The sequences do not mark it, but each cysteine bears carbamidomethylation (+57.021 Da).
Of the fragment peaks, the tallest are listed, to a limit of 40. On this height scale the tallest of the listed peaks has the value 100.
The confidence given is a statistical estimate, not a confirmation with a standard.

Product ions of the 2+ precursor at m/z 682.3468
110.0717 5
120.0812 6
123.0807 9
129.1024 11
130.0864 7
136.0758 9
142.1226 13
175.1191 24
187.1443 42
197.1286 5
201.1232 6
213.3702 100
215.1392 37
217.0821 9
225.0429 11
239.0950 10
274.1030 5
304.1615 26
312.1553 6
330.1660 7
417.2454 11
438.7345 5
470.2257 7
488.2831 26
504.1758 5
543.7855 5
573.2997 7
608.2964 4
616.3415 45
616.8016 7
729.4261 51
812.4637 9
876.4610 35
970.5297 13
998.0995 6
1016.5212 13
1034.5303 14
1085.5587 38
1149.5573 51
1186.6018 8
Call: ITDGTM[Oxidation]LQAIER
Confidence in the match: confident, 99%
Other candidates: none
Matched intensity: 70%
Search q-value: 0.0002
From protein: Coatomer subunit gamma-2 (COPG2, Q9UBF2)
Protein positions: 131-142
Measured neutral mass: 1362.679 Da
Order not shown by the fragments: I1-T2, G4-T5
Ion assignments:
110.0717 5 ?
120.0812 6 ?
123.0807 9 ?
129.1024 11 ?
130.0864 7 ?
136.0758 9 ?
142.1226 13 ?
175.1191 24 y1
187.1443 42 a2
197.1286 5 b2-H2O
201.1232 6 ?
213.3702 100 ?
215.1392 37 b2
217.0821 9 internal TD
225.0429 11 ?
239.0950 10 ?
274.1030 5 internal TDG
304.1615 26 y2
312.1553 6 b3-H2O
330.1660 7 b3
417.2454 11 y3
438.7345 5 y7(2+)
470.2257 7 b5-H2O
488.2831 26 y4
504.1758 5 ?
543.7855 5 ?
573.2997 7 ?
608.2964 4 ?
616.3415 45 y5
616.8016 7 y11-H2O(2+)
729.4261 51 y6
812.4637 9 y7-CH4SO
876.4610 35 y7
970.5297 13 y9-CH4SO
998.0995 6 ?
1016.5212 13 y9-H2O
1034.5303 14 y9
1085.5587 38 y10-CH4SO
1149.5573 51 y10
1186.6018 8 y11-CH4SO

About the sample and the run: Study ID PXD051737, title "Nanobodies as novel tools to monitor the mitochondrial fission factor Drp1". In terms of species, the sample is from Homo sapiens. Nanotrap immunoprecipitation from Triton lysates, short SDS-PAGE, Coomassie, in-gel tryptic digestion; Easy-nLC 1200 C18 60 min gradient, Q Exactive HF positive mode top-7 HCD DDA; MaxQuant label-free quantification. Experimental condition: strain: HEK293; material: cell lysate pull-down (bound fraction); extract: nanotrap immunoprecipitation. The digestion used trypsin. Spectra were acquired on Q Exactive HF. Charge deconvolution was applied to those fragments whose charge was readable.